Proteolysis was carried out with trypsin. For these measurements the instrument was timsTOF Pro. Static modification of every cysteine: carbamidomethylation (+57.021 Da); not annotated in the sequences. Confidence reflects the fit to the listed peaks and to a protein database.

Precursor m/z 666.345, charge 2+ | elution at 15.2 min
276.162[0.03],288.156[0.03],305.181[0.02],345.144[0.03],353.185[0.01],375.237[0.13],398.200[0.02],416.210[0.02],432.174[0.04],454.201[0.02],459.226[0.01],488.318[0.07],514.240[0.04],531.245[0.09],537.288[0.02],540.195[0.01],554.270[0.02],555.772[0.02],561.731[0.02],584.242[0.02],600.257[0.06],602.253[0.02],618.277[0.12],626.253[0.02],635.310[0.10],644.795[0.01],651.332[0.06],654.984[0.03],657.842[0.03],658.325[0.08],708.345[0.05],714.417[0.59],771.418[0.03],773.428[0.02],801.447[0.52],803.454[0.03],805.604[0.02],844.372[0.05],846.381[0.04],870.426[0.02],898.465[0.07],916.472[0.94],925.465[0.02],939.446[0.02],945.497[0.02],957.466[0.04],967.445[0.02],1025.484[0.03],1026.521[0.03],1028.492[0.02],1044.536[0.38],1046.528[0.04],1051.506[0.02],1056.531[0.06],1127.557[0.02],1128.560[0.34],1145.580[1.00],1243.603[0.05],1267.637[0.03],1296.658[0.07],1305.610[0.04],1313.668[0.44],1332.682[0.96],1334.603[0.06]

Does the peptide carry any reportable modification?
Negative.

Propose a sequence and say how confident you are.
SVTQDSPEIVTR [99%]

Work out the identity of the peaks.
- 1145.580: y10+
- 916.472: y8+
- 714.417: y6+
- 801.447: y7+
- 1044.536: y9+
- 1128.560: y10-NH3+
- 375.237: y3+
- 618.277: b6+
- 531.245: b5+
- 898.465: y8-H2O+
- 488.318: y4+
- 1056.531: b10+
- 600.257: b6-H2O+
- 844.372: b8+
- 957.466: b9+
- 432.174: int(TQDS)
- 345.144: int(TQD)
- 657.842: parent-NH3++
- 288.156: b3+
- 276.162: y2+
- 1026.521: y9-H2O+
- 939.446: b9-H2O+
- 416.210: b4+
- 1127.557: y10-H2O+
- 398.200: b4-H2O+

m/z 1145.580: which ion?
m/z 1145.580 is y10+: the last 10 residues (TQDSPEIVTR), charge 1+.